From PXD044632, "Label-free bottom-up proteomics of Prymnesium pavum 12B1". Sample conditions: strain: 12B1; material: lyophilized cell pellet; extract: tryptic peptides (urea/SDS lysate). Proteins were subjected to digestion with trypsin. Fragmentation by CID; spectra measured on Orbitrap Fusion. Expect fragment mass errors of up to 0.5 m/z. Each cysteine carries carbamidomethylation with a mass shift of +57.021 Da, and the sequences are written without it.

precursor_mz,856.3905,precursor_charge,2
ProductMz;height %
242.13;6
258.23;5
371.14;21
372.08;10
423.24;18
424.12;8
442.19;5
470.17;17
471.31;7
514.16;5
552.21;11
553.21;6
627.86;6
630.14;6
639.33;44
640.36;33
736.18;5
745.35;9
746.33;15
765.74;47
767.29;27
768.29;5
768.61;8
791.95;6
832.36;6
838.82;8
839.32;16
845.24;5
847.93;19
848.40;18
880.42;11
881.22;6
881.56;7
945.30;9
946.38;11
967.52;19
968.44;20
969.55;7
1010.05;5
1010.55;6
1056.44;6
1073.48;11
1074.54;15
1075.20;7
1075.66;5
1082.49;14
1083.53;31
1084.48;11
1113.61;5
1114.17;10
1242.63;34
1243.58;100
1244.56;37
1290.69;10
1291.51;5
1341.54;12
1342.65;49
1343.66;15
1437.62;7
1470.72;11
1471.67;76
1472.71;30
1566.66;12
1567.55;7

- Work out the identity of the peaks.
  639.33 = y5; 1242.63 = y10; 767.29 = y6; 371.14 = b3; 967.52 = y8; 423.24 = y3; 470.17 = b4; 1082.49 = y9; 1341.54 = y11; 1470.72 = y12; 1073.48 = b9; 552.21 = y4; 880.42 = y7; 745.35 = b6; 945.30 = b8; 471.31 = b4 iso1; 832.36 = b7; 630.14 = b5; 1056.44 = b9-NH3; 242.13 = b2; 258.23 = y2-H2O; 768.29 = y6 iso1; 442.19 = a4

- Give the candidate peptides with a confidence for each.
  LQEVCDSLQSEFEK
Match probability: 99%
Competing matches: nothing close

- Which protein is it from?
  FKBP3 basic tilted helix bundle domain-containing protein (AB1Y20_006610, A0AB34J193), residues 238 to 251.

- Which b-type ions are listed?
  b2, b3, b4, b5, b6, b7, b8 and b9.

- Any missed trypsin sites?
  Zero.

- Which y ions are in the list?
  y3, y4, y5, y6, y7, y8, y9, y10, y11 and y12.